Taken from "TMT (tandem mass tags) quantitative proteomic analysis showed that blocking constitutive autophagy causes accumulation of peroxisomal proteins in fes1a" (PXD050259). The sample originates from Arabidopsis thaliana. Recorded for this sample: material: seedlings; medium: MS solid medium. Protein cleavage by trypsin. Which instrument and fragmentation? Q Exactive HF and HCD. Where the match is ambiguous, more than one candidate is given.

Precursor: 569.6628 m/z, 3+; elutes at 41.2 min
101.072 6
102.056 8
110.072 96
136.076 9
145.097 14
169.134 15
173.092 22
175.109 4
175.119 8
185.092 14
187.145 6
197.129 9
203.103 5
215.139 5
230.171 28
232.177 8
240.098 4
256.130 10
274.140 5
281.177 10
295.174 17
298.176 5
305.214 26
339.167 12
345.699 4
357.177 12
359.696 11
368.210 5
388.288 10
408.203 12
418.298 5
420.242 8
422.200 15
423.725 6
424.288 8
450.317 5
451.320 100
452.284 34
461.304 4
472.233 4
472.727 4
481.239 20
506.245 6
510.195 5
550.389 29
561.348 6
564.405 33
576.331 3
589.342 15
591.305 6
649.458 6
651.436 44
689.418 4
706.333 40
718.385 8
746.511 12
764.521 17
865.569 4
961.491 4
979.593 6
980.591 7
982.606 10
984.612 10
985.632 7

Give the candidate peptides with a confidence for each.
[TMTpro]-FHEQDPVVK[TMTpro] 99%

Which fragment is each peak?
101.072  imm(Q)
102.056  imm(E)
110.072  imm(H)
169.134  int. PV-28
197.129  int. PV
295.174  b2^2+
305.214  tag ion
359.696  b3^2+
423.725  b4^2+
424.288  a1
451.320  y1
452.284  b1
472.233  b5-18^2+
472.727  b5-17^2+
481.239  b5^2+
510.195  int. HEQD
550.389  y2
561.348  a2
589.342  b2
649.458  y3
718.385  b3
746.511  y4